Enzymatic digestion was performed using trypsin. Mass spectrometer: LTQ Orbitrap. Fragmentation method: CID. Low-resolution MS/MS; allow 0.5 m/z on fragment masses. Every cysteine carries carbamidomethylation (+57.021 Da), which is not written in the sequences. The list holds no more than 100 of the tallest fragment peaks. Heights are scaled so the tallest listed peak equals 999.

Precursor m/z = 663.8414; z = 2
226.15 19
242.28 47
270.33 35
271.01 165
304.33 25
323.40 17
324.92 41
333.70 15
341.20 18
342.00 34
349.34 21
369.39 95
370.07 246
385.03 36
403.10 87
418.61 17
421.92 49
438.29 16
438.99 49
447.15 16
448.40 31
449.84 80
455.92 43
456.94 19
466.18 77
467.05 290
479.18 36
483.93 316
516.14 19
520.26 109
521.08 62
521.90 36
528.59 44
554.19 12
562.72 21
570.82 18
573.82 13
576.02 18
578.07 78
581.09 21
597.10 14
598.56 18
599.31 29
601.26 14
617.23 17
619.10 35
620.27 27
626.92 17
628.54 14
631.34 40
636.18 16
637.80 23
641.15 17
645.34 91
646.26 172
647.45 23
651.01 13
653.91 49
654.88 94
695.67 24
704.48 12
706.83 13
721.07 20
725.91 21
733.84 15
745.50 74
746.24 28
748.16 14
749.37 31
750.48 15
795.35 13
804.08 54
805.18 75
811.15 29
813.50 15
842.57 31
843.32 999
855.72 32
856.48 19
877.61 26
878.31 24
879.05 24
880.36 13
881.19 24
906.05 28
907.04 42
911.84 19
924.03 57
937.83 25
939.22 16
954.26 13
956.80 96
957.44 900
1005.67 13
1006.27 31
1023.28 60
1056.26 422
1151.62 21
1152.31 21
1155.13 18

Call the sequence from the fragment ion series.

The precursor at m/z 663.8414, charge 2+, has a neutral mass of 1325.668 Da.

y ladder from the C-terminus, baseline water + proton = 19.018:
y? 403.10: +384.08 = a stretch of undetermined residues
y? 631.34: +228.24 = a gap that fits D + L/I, or E + V, or M + P, or N + N (order open)
y? 746.24: +114.90 = D
y? 843.32: +97.08 = P
y? 957.44: +114.12 = N
y? 1056.26: +98.82 = V
Remainder from the last y ion to MH+: 270.42 = a gap that fits N + R (order open)

The b series goes from the N-terminus, and its starting value is a proton (1.007):
b? 271.01: +270.00 = a gap that fits N + R (order open)
b? 370.07: +99.06 = V
b? 483.93: +113.86 = N
b? 581.09: +97.16 = P
b? 811.15: +230.06 = a gap that fits D + D, or E + T, or M + V (order open)
b? 1023.28: +212.13 = a gap that fits D + P, or L/I + V (order open)
b? 1152.31: +129.03 = E
The whole peptide (MH+ - H2O) lies 156.35 above the last b ion, matching R

Joining the ladders at b 811.15 and y 631.34: 114.81 = D
Joining the ladders at b 811.15 and y 403.10: 113.43 = L/I
Joining the ladders at b 1023.28 and y 403.10: 98.70 = V

What the steps support is (270.00 Da)VNPDDLVER; they leave the rest open. L stands for leucine or isoleucine, which have the same mass.

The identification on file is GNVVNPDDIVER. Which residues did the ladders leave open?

GNV weighs 270.133, for the gap of 270.00.
Total: 1325.658 Da calculated, 1325.668 Da from the precursor.

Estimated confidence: 0.99
Interpreted peaks: 271.01: b_3, 342.00: a_4, 370.07: b_4, 385.03: y_3-H2O, 403.10: y_3, 466.18: b_5-H2O, 467.05: b_5-NH3, 483.93: b_5, 581.09: b_6, 631.34: y_5, 654.88: precursor-H2O++, 746.24: y_6, 811.15: b_8, 843.32: y_7, 957.44: y_8, 1006.27: b_10-NH3, 1023.28: b_10, 1056.26: y_9, 1152.31: b_11